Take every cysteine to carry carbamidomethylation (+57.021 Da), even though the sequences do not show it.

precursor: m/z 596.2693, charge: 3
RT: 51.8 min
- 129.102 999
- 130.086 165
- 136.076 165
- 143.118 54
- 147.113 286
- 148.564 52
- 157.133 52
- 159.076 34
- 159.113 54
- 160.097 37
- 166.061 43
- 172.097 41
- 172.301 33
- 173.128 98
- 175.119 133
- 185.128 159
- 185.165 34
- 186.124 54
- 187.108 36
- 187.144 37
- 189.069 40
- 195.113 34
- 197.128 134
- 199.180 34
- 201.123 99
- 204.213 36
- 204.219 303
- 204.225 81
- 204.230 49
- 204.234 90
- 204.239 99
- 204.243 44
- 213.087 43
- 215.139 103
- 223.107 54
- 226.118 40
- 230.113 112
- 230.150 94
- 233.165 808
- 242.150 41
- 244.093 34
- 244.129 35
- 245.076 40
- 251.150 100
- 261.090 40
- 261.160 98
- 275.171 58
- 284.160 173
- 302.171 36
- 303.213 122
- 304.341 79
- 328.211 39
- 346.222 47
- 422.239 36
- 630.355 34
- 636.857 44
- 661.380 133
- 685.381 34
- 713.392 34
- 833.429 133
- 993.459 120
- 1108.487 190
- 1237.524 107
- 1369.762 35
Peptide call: FITGMEDCGDCVVRK
Match confidence: confident
Modified residues: only the fixed ones
Elemental formula: C73H119N21O25S3
Calculated mass: 1785.7848 Da
Precursor mass error: +0.7 ppm
Measured neutral mass: 1785.786 Da
Order not shown by the fragments: F1-I2, T3-M5, G9-D10, C11-V13
Peaks accounted for: 129.10: y1-H2O, 130.09: y1-NH3, 147.11: y1, 233.17: a2, 261.16: b2, 303.21: y2, 661.38: y5, 833.43: y7, 993.46: y8, 1108.49: y9, 1237.52: y10

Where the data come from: Proteins were digested with trypsin. Instrument | Q Exactive.